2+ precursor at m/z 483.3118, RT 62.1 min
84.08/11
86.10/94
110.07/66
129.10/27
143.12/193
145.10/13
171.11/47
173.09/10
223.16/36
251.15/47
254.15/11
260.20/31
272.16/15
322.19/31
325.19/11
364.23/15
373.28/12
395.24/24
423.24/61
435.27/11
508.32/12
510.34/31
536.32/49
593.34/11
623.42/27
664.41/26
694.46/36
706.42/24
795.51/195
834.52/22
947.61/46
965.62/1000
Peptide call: GITALHIKL [0.99]
Modified residues: none | Elemental formula: C45H80N12O11 | Theoretical neutral mass: 964.6070 Da | Precursor error: +2.2 ppm | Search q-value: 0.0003 | Source protein: Small ribosomal subunit protein uS11 (RPS14, P62263) | Position in protein: 89-97 | Protein's organism: Homo sapiens | Precursor neutral mass: 964.609 Da | Stretches of unproven order: G1-I2
Interpreted peaks: 84.08 Imm-K-NH3, 86.10 Imm-L/I, 110.07 Imm-H, 143.12 a2, 171.11 b2, 254.15 b3-H2O, 260.20 y2, 272.16 b3, 322.19 internal ALH, 325.19 b4-H2O, 364.23 internal LHI, 373.28 y3, 423.24 internal TALH, 435.27 internal ALHI, 510.34 y4, 593.34 b6, 623.42 y5, 694.46 y6, 706.42 b7, 795.51 y7, 834.52 b8, 965.62 precursor

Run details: The sample under study is from Homo sapiens. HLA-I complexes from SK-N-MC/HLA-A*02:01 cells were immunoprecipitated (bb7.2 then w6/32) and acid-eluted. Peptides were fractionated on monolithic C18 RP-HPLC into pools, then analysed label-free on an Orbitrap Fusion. Conditions of this sample: run type: fraction series; strain: SK-N-MC expressing HLA-A*02:01; material: cells; health: Ewing sarcoma; treatment: untreated; extract: HLA class I peptides (bb7.2 immunoprecipitation); fraction: 7. No enzymatic digestion preceded the measurement of these peptides. Acquisition instrument: Orbitrap Fusion.